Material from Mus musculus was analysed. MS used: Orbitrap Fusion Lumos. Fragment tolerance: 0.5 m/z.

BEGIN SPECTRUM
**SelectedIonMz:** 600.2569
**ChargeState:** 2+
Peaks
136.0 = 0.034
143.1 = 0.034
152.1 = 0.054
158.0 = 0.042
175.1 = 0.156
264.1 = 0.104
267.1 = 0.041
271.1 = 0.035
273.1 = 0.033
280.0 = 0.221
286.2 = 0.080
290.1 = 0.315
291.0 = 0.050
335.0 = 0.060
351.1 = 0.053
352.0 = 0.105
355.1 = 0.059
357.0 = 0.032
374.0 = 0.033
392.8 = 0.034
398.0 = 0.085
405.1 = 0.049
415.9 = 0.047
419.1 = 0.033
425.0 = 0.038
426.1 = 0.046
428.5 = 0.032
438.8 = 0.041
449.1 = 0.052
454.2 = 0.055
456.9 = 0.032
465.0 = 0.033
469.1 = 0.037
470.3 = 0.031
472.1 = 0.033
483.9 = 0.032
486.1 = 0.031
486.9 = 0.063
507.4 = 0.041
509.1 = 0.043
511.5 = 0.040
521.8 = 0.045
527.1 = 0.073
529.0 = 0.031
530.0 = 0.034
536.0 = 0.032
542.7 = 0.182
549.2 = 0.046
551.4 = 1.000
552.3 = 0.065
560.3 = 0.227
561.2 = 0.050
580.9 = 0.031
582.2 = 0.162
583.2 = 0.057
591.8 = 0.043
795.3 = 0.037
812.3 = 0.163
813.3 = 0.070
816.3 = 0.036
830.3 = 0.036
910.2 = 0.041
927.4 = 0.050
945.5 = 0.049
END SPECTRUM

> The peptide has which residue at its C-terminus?
R = arginine.

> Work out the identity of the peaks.
y1 175.1; y2 290.1; y3 405.1; y5 549.2; b2 286.2; b7 795.3; b7^2 398.0; b8 910.2; y2-17 273.1; y8-98 816.3; y9-98 945.5; b3-98 355.1; b4-98 454.2; b8-98 812.3; b9-98 927.4; precursor-98^2 551.4; b8-98 M+1 813.3

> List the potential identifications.
RES[+79.9663]VVSGDDR
Probability correct: 95%